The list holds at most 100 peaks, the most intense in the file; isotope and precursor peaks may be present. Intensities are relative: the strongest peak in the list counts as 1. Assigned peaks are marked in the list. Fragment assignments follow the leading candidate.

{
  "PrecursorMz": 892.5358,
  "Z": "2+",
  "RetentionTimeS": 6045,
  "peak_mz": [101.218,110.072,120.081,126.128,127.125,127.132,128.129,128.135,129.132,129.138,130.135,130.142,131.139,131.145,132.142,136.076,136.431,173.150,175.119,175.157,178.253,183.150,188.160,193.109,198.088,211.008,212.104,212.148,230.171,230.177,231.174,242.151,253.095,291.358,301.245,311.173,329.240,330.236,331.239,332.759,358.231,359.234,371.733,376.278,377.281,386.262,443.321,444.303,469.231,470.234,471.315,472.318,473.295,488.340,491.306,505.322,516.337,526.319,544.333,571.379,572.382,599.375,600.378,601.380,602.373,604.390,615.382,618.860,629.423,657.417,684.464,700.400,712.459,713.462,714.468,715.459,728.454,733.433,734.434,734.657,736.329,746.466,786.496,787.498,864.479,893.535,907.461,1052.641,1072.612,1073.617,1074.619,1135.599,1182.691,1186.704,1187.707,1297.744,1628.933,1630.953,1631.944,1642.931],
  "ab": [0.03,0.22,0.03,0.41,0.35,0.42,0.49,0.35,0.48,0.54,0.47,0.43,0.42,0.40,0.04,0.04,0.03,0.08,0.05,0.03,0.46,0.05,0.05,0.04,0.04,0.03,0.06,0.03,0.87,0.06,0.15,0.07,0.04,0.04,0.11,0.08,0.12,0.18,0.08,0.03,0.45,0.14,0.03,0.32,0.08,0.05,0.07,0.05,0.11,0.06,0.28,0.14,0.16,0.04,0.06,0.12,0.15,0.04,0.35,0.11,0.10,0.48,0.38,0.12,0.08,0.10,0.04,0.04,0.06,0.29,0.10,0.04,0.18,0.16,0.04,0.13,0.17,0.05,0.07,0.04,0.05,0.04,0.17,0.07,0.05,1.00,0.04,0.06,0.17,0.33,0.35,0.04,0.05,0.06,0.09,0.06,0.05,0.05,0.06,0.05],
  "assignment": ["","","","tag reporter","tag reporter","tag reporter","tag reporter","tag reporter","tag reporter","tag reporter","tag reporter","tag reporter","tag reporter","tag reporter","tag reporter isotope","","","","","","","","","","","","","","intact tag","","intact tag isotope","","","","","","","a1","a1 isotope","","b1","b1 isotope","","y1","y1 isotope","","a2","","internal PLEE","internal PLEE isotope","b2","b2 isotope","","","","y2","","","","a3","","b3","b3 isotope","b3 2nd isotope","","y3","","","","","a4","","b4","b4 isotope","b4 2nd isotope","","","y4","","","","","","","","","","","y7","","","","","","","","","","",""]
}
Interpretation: (+229.16)-QLQLPLEEVEK(+229.16) - very high, 99%
Modified residues: a TMT 6/10/11-plex tag on the N-terminus and a TMT 6/10/11-plex tag on K11 | Molecular formula: C75[13C]8H140N16[15N]2O24 | Matched intensity: 60% | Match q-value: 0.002 | Taxon: Desulfitobacterium hafniense | Observed mass: 1783.057 Da | Stretches of unproven order: P5-E7

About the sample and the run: The sample under study is from Desulfitobacterium hafniense DCB-2. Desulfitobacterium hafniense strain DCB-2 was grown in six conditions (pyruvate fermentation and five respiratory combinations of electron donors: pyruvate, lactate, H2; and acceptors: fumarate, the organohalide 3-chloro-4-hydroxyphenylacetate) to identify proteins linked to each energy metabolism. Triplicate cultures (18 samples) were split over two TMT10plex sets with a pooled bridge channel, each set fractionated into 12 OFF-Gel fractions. Sample conditions: strain: DCB-2; material: cells; extract: OFF-Gel peptide fraction; fraction: 02. Digestion of the proteins employed trypsin. Setup: Orbitrap Fusion Lumos, HCD.